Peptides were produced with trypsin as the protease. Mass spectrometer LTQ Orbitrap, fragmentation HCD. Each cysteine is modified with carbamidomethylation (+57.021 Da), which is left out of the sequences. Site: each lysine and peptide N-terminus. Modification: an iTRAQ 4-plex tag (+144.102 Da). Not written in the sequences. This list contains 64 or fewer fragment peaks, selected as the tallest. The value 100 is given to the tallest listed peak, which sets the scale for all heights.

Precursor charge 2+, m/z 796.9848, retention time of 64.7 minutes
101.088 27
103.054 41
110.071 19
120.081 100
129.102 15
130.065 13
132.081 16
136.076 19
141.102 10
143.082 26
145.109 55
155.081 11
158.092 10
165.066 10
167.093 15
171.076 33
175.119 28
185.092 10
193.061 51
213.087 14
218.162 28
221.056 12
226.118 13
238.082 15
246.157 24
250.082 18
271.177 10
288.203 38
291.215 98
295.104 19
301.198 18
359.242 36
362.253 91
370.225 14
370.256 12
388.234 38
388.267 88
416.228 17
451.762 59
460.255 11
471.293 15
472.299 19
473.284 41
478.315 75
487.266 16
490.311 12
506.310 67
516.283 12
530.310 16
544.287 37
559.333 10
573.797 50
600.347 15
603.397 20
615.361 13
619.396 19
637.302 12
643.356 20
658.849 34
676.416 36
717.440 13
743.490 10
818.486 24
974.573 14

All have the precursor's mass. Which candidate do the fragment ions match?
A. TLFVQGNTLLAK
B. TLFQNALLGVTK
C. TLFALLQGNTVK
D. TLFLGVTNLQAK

Answer: D
Series b and y, matched ions: 5 for A, 4 for B, 4 for C and 12 for D.

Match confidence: secure
Fragment annotation:
imm. F	120.081
y1	291.215
y2	362.253
a3	478.315
b3	506.310
tag ion	145.109
y3-NH3	473.284
b2	359.242
b5	676.416
a1	218.162
y6	818.486
b1	246.157
y4	603.397
b4	619.396
y3-H2O	472.299
y8	974.573
y5	717.440
y3	490.311